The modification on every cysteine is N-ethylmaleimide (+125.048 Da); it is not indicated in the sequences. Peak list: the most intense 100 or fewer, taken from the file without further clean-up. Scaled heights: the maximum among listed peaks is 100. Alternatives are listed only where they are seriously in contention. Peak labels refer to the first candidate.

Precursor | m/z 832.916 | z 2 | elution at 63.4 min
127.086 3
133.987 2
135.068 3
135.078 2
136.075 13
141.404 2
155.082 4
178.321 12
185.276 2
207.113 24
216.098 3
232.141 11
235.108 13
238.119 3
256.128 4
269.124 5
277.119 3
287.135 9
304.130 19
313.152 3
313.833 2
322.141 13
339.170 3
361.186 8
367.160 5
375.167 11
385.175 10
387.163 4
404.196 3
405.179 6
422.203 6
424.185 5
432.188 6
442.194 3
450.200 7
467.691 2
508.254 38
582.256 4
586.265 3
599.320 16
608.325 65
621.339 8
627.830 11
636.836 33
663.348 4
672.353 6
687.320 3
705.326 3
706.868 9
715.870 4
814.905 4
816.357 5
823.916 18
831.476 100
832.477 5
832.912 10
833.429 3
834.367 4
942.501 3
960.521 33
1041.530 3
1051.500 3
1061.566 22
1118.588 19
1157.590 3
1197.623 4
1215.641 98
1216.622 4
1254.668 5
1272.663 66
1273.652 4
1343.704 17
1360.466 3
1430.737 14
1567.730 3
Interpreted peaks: int. GP-CO 127.086 | imm. Y 136.075 | int. GP 155.082 | a2 207.113 | int. SAG 216.098 | y2 232.141 | b2 235.108 | int. PGT-H2O 238.119 | int. PGT 256.128 | int. FE 277.119 | b3-H2O 304.130 | int. SAGP 313.152 | b3 322.141 | y3 361.186 | b4-H2O 375.167 | int. PGTE 385.175 | a5 422.203 | b5-H2O 432.188 | b5 450.200 | y4 508.254 | b7-H2O 586.265 | y11-H2O(2+) 599.320 | y11(2+) 608.325 | y5 621.339 | y12-H2O(2+) 627.830 | y12(2+) 636.836 | y13-H2O(2+) 663.348 | y13(2+) 672.353 | b8 705.326 | y14-H2O(2+) 706.868 | y14(2+) 715.870 | b9-H2O 816.357 | parent-H2O(2+) 823.916 | y8-H2O 942.501 | y8 960.521 | y9 1061.566 | y10 1118.588 | b12 1157.590 | y11-H2O 1197.623 | y11 1215.641 | y12 1272.663 | y13 1343.704 | y14 1430.737
Best hit: AYSAGPGTEPLIFEGR
Probability: 50%
Could also be: AYSAGPGTEPIIFEGR (prob. 50%)
Measured neutral mass: 1663.817 Da

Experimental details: Species in the dataset: Yarrowia lipolytica and Rhodotorula toruloides. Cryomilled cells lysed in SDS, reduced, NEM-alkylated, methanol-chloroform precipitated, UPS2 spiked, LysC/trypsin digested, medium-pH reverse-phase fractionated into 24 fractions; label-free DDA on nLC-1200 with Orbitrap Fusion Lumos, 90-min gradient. Recorded for this sample: strain: IFO0880; material: cells; method: label-free data-dependent acquisition, Orbitrap Fusion Lumos. Digestion was done with trypsin. Fragmented using HCD.